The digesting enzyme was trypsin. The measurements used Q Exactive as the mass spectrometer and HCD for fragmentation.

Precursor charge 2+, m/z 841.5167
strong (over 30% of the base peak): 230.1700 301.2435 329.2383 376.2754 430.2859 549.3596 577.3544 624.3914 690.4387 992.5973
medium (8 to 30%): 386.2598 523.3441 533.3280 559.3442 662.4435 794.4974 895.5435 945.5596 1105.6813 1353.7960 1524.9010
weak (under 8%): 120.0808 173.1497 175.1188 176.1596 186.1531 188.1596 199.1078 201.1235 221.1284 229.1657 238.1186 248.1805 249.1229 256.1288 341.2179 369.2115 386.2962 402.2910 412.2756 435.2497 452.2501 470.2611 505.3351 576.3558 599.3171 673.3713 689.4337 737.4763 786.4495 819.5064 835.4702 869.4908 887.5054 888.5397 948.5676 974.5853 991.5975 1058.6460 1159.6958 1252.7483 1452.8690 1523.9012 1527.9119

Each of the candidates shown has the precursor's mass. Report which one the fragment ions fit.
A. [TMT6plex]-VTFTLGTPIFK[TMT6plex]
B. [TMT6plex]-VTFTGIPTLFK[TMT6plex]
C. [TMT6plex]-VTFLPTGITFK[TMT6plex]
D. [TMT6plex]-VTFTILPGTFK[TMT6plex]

Final answer: C, [TMT6plex]-VTFLPTGITFK[TMT6plex]. Compare the matched b and y ions: 9 for A, 11 for B, 18 for C and 11 for D.

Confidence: almost certain, 99%
Annotation: 230.1700 -> whole tag; 992.5973 -> y7; 577.3544 -> b3; 690.4387 -> b4; 430.2859 -> b2; 329.2383 -> b1; 376.2754 -> y1; 624.3914 -> y3; 301.2435 -> a1; 549.3596 -> a3; 523.3441 -> y2; 662.4435 -> a4; 794.4974 -> y5; 559.3442 -> b3-H2O; 1353.7960 -> y10; 1105.6813 -> y8; 945.5596 -> b7; 895.5435 -> y6; 412.2756 -> b2-H2O; 974.5853 -> y7-H2O; 737.4763 -> y4; 1252.7483 -> y9; 402.2910 -> a2; 249.1229 -> internal TF; 369.2115 -> internal LPTG; 1058.6460 -> b8; 256.1288 -> internal PTG; 120.0808 -> immonium F; 221.1284 -> internal TF-CO; 888.5397 -> b6; 238.1186 -> internal PTG-H2O; 470.2611 -> internal PTGIT; 505.3351 -> y2-H2O; 1159.6958 -> b9; 199.1078 -> internal PT